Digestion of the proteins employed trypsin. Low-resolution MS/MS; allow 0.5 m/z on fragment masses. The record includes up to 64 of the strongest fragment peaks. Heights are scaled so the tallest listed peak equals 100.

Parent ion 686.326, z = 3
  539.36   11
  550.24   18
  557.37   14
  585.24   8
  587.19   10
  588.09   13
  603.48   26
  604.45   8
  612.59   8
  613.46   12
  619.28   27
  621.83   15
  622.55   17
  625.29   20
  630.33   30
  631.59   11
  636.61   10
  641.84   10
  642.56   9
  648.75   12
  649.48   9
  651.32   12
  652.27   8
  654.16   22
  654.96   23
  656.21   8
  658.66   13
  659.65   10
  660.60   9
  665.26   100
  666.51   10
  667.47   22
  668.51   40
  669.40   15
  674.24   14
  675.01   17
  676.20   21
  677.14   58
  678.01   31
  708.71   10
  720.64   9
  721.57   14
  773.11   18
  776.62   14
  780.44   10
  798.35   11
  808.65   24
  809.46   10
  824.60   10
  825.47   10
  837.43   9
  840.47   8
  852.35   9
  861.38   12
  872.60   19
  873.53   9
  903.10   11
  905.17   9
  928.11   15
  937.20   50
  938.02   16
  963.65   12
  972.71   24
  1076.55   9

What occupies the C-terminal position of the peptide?
Lysine, i.e. K.

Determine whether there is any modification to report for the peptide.
Yes, namely oxidation on M15.

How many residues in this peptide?
Residues: 17.

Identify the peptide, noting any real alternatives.
LAEQAERYDEMVEAM(+15.99)KK, good

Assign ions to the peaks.
b10 2+ at 603.48 | y10 2+ at 630.33 | b11 2+ at 668.51 | y6 at 721.57 | y12 2+ at 773.11 | b7-H2O at 780.44 | b7 at 798.35 | y13 2+ at 808.65 | y7 at 852.35 | y14 2+ at 872.60 | y15 2+ at 937.20 | y16 2+ at 972.71 | b9 at 1076.55

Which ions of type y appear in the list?
y6, y7, y10, y12, y13, y14, y15 and y16.

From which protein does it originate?
14-3-3 protein epsilon (CGI_10024268, K1R5F2), residues 13 to 29.